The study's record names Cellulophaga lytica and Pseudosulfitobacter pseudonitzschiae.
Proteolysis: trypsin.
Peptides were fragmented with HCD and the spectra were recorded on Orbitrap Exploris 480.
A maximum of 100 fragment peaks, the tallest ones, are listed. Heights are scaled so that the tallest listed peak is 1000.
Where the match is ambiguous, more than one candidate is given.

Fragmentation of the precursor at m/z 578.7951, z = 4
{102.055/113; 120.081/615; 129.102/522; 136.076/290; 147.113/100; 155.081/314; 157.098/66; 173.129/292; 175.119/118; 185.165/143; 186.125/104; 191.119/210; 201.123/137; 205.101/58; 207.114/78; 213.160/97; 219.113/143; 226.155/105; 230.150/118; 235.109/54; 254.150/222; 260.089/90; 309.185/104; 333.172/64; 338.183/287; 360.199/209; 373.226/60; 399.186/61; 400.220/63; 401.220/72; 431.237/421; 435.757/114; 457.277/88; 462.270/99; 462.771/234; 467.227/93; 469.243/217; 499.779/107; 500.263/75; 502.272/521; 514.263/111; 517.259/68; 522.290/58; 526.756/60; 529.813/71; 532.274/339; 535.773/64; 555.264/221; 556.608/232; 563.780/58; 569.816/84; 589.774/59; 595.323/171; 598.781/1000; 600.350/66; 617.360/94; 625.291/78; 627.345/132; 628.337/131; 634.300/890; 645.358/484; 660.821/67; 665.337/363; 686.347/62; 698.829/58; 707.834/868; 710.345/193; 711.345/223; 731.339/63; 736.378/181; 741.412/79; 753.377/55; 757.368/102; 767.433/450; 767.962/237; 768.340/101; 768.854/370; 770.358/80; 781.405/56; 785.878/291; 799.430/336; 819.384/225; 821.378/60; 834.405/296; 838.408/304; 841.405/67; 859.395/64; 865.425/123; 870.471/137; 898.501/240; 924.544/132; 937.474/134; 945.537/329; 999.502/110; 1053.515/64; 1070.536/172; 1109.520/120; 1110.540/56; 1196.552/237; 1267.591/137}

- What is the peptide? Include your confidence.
    STKTNIPGVFASGDVQDKEYR [99%]

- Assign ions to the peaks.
  y(10) 2+ = 598.78 | y(11) 2+ = 634.30 | y(12) 2+ = 707.83 | Imm-F = 120.08 | internal GV-CO = 129.10 | b(6) = 645.36 | b(5) = 532.27 | b(8) = 799.43 | internal PG = 155.08 | y(6) = 838.41 | y(15) 2+ = 834.41 | y(14) 2+ = 785.88 | Imm-Y = 136.08 | y(2) = 338.18 | b(9) = 898.50 | y(10) = 1196.55 | y(15) 3+ = 556.61 | internal PGV = 254.15 | y(9) 2+ = 555.26 | y(7) 2+ = 469.24 | internal FA-CO = 191.12 | y(5) = 710.35 | y(4) = 595.32 | internal FA = 219.11 | y(11) = 1267.59 | y(7) = 937.47 | b(6)-H2O = 627.35 | b(6)-NH3 = 628.34 | y(9) = 1109.52 | y(1) = 175.12 | Imm-E = 102.06 | b(5)-H2O = 514.26 | y(13) 2+ = 757.37 | a(6) = 617.36 | y(3) = 467.23 | internal SGD = 260.09 | internal KTNI = 457.28 | y(11)-H2O 2+ = 625.29 | internal PGVF = 401.22 | internal GV = 157.10 | b(8) 2+ = 400.22 | y(6)-NH3 = 821.38 | y(8) 2+ = 526.76 | y(10)-H2O 2+ = 589.77 | y(12)-H2O 2+ = 698.83
Probably co-isolated: TKPVSDLEEAYAAGQR, 3+, precursor 578.96. Ions: b(2) = 230.15 | y(3) = 360.20 | y(4) = 431.24 | y(5) = 502.27 | y(6) = 665.34 | y(7) = 736.38 | b(7) = 741.41 | b(9) = 999.50 | b(10) = 1070.54